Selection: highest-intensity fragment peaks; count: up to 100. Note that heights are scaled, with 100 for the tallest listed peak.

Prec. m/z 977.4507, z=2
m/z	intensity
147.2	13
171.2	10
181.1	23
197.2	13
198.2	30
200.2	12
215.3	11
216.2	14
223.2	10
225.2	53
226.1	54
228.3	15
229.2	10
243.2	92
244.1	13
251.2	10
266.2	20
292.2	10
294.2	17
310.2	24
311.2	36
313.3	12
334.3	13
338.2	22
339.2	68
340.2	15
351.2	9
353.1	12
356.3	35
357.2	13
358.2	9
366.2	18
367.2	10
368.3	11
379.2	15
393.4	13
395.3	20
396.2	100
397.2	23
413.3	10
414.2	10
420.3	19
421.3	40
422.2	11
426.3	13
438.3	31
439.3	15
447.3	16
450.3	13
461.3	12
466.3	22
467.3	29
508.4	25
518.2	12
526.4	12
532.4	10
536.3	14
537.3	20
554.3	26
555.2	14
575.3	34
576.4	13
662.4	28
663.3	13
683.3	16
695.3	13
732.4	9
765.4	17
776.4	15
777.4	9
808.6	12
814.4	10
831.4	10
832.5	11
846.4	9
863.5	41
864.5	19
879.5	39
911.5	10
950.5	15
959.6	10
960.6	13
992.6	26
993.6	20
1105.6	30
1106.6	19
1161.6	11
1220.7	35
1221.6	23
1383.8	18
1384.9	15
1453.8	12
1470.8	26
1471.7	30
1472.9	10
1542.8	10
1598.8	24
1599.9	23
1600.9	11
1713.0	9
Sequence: QNLGASYDIESNSHQYK [0.99]
Molecular formula: C83H124N24O31
Precursor error: +0.2 ppm
Bonds covered: 15 of 16
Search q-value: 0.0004
Protein: Hexamerin 110 (Hex110, A0A7M6UMR7)
Species: Apis mellifera
Order not shown by the fragments: Q1-N2
Ion assignments:
- y1 +K, 147.2
- y2 +Y, 310.2
- y3 +Q, 438.3
- y4 +H, 575.3
- y5 +S, 662.4
- y6 +N, 776.4
- y7 +S, 863.5
- y8 +E, 992.6
- y9 +I, 1105.6
- y10 +D, 1220.7
- y11 +Y, 1383.8
- y12 +S, 1470.8
- y14 +GA, 1598.8
- b2 +QN, 243.2
- b3 +L, 356.3
- b4 +G, 413.3
- y2-H2O, 292.2
- y3-H2O, 420.3
- y3-NH3, 421.3
- b2-H2O, 225.2
- b2-NH3, 226.1
- b3-H2O, 338.2
- b3-NH3, 339.2
- b4-H2O, 395.3
- b4-NH3, 396.2
- b5-H2O, 466.3
- b5-NH3, 467.3
- b6-NH3, 554.3
- b8-H2O, 831.4
- b8-NH3, 832.5
- b11-NH3, 1161.6
- a2, 215.3
- b4-NH3 isotope, 397.2
- y3-NH3 isotope, 422.2
- y4 isotope, 576.4
- y5 isotope, 663.3
- y6 isotope, 777.4
- y7 isotope, 864.5
- y8 isotope, 993.6
- y9 isotope, 1106.6
- y10 isotope, 1221.6
- y11 isotope, 1384.9
- y12 isotope, 1471.7
- y14 isotope, 1599.9

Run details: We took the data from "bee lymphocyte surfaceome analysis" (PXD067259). The sample was sourced from Apis mellifera. Conditions of this sample: material: hemocytes; extract: cell-surface tryptic shaving peptides. The proteins underwent trypsin digestion. The fragmentation method was HCD, and the measurements were made on Orbitrap Exploris 240. Low-resolution MS/MS; allow 0.5 m/z on fragment masses.